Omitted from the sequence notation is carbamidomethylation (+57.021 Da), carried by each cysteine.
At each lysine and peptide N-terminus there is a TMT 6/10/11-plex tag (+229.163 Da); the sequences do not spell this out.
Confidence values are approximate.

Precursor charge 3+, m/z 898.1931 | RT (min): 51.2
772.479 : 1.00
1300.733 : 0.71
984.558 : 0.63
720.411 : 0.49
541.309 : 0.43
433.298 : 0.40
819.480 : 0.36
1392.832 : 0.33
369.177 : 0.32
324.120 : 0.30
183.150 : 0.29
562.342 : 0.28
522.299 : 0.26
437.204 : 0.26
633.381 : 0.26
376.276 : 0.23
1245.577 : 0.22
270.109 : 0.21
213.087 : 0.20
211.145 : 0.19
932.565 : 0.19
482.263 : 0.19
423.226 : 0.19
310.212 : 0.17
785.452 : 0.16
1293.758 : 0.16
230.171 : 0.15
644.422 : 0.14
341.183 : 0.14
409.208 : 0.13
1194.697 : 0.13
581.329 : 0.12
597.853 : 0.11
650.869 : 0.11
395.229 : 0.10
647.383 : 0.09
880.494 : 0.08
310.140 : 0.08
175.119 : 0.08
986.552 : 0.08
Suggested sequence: SLTLQPDPIVVPGDVIVSAEGK
Match confidence: secure, 99%
Modifications: only the fixed ones
Formula: C116[13C]8H208N26[15N]2O37
Calculated monoisotopic mass: 2691.5464 Da
Precursor error: +4.1 ppm
Share of listed intensity explained: 76%
Bond coverage: 13 of 21
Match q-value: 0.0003
From protein: Ganglioside GM2 activator (Gm2a, A0A8I6A5G9)
Protein positions: 76-97
Neutral mass: 2691.557 Da
Matched peaks: 376.276 y1 +K, 433.298 y2 +G, 562.342 y3 +E, 633.381 y4 +A, 720.411 y5 +S, 819.480 y6 +V, 932.565 y7 +I, 1300.733 y11, 650.869 y11^2, 644.422 b4, 772.479 b5 +Q, 984.558 b7 +PD, 1194.697 b9 +PI, 1293.758 b10 +V, 1392.832 b11 +V, 183.150 PI-CO internal, 211.145 PI internal, 213.087 PD internal, 270.109 PGD internal, 310.140 PDP internal, 310.212 PIV internal, 369.177 VPGD internal, 423.226 PDPI internal, 482.263 PGDVI internal, 581.329 PGDVIV internal, 230.171 whole tag

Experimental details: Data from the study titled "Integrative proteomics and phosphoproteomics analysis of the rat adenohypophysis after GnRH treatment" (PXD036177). Biological source: Rattus norvegicus. Experimental condition: material: adenohypophysis; multiplexed conditions: negative control and GnRH (gonadorelin) treated. Digestion enzyme: trypsin. Measured on Q Exactive HF (HCD).